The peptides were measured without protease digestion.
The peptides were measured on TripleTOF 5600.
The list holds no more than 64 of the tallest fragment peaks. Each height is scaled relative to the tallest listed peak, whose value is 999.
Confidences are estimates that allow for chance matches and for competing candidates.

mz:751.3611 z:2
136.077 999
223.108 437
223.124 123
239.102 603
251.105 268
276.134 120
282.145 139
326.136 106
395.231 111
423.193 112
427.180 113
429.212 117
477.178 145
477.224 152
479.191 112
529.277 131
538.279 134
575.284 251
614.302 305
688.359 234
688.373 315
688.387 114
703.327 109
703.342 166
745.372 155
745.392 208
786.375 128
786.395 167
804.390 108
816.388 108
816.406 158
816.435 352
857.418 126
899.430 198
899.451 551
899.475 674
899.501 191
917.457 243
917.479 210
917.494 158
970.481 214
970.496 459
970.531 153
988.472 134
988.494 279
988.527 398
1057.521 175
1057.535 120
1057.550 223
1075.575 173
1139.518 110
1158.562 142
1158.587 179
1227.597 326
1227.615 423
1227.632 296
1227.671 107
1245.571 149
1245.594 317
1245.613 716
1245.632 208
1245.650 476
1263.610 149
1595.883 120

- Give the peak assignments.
  immonium Y 136.08; b13-H2O 1245.61; y2 239.10; b9-H2O 899.45; b10-H2O 970.50; b8 816.44; b6 688.37; b10 988.49; internal-PTTFQ 575.28; b9 917.48; b7 745.39; b12-H2O 1158.59; b13 1263.61; b11-H2O 1057.54; y4 427.18; b4-H2O 395.23; y3 326.14

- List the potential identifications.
    IPTTFQGATASTSYG: 0.99

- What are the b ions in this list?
  b6, b7, b8, b9, b10 and b13.